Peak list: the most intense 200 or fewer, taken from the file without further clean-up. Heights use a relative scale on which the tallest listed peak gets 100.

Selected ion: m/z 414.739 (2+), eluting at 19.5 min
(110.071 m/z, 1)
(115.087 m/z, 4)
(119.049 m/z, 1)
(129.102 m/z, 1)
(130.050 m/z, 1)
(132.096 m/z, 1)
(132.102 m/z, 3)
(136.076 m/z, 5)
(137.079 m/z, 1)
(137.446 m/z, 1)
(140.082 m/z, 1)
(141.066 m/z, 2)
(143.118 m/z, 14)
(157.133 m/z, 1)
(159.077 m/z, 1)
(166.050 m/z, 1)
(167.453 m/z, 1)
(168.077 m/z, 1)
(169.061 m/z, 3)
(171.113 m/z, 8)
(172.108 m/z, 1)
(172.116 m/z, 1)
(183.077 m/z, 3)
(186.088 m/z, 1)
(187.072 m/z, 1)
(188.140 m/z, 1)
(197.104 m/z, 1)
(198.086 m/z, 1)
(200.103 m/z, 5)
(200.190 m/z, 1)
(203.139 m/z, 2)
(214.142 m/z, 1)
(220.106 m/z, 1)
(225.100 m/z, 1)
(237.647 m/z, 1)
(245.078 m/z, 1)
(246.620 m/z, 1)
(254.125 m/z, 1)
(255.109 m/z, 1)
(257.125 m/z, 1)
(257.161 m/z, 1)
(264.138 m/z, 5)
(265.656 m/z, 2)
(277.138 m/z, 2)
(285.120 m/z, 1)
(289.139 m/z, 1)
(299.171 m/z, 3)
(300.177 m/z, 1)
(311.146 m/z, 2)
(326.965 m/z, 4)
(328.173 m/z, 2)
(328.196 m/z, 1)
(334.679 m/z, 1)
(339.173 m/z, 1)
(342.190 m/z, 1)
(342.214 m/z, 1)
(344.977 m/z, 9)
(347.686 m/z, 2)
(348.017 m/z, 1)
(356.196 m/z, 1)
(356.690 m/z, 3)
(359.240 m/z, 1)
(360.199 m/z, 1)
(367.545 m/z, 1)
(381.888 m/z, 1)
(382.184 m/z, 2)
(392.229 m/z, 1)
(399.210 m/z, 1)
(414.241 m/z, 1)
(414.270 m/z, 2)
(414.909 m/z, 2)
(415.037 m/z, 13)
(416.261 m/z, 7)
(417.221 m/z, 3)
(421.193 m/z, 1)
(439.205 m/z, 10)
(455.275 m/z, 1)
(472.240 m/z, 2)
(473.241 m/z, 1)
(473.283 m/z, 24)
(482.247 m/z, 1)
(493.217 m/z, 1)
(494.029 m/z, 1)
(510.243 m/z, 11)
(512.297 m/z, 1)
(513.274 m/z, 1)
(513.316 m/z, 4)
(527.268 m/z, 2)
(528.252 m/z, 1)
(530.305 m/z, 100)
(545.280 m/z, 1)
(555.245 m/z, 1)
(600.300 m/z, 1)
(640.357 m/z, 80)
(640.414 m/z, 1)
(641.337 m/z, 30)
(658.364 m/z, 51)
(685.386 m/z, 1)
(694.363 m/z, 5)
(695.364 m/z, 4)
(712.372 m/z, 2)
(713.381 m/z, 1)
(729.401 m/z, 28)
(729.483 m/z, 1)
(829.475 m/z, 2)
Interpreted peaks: y1 132.102 | a2 143.118 | b2 171.113 | internal AQ-CO 172.108 | b2 M+1 172.116 | internal QG 186.088 | internal AQ 200.103 | y2 203.139 | internal AQG 257.125 | y6++ 265.656 | b3 299.171 | b3 M+1 300.177 | internal GGGR 328.173 | a4 328.196 | internal GGRA 342.190 | y3-NH3 342.214 | b4 356.196 | y8-NH3++ 356.690 | y3 359.240 | y5 473.283 | y6-NH3 513.274 | y6 530.305 | y7-NH3 641.337 | y7 658.364 | y8-NH3 712.372 | y8-NH3 M+1 713.381 | y8 729.401
Candidate: VAQGGGRAL
How sure: 0.99
Monoisotopic mass: 827.4613 Da | Cleavages seen: 7 of 8 | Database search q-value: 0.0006 | Protein match: Protein unc-45 homolog A (UNC45A, Q9H3U1) | Protein's organism: Homo sapiens | Order not fixed by the main ion series: none

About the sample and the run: Taxon: Homo sapiens. No protease was used to prepare these peptides. What were the spectra measured on? Orbitrap Ascend.